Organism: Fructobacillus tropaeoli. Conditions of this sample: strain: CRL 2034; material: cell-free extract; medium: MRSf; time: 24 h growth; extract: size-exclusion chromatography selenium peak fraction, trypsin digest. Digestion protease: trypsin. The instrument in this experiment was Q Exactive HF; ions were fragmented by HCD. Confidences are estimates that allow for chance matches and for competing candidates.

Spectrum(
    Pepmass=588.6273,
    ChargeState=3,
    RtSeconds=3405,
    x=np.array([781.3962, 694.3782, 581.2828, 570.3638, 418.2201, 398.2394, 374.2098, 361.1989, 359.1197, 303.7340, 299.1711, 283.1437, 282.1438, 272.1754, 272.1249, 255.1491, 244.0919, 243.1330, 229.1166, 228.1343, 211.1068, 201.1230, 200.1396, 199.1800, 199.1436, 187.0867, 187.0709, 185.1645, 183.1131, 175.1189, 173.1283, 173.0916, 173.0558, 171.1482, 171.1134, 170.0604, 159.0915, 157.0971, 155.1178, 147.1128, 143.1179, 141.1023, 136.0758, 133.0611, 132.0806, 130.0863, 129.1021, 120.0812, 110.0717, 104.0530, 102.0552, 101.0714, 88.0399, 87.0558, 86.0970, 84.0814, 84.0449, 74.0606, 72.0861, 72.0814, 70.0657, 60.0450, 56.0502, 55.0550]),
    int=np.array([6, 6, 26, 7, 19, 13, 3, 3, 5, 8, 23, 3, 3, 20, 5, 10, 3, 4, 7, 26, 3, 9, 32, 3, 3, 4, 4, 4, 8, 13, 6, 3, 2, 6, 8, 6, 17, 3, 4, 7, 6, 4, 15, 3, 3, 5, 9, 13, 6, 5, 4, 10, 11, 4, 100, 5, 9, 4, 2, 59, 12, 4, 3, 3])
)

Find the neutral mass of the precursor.
M = (m/z − 1.00728) × 3 = 1762.860 Da.

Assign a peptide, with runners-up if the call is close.
NLAVVGDADQSIYGWR (0.99)

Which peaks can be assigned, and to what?
175.1189 [y1] | 361.1989 [y2] | 418.2201 [y3] | 581.2828 [y4] | 781.3962 [y6] | 228.1343 [b2] | 299.1711 [b3] | 398.2394 [b4] | 211.1068 [b2-NH3] | 282.1438 [b3-NH3] | 87.0558 [a1] | 200.1396 [a2] | 129.1021 [VG-CO internal] | 143.1179 [AV-CO internal] | 157.0971 [VG internal] | 171.1134 [AV internal] | 171.1482 [VV-CO internal] | 173.0558 [GD internal] | 173.1283 [SI-CO internal] | 183.1131 [SI-H2O internal] | 187.0709 [DA internal] | 199.1436 [VV internal] | 201.1230 [SI internal] | 244.0919 [DQ internal] | 272.1249 [VGD internal] | 359.1197 [GDAD internal] | 60.0450 [imm S] | 72.0814 [imm V] | 84.0449 [imm Q-NH3] | 86.0970 [imm L/I] | 88.0399 [imm D] | 101.0714 [imm Q] | 136.0758 [imm Y] | 159.0915 [imm W]

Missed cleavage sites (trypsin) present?
Zero missed sites.

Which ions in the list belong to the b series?
b2, b3 and b4.

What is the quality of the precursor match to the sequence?
Computed m/z 588.6286, giving -2.1 ppm error.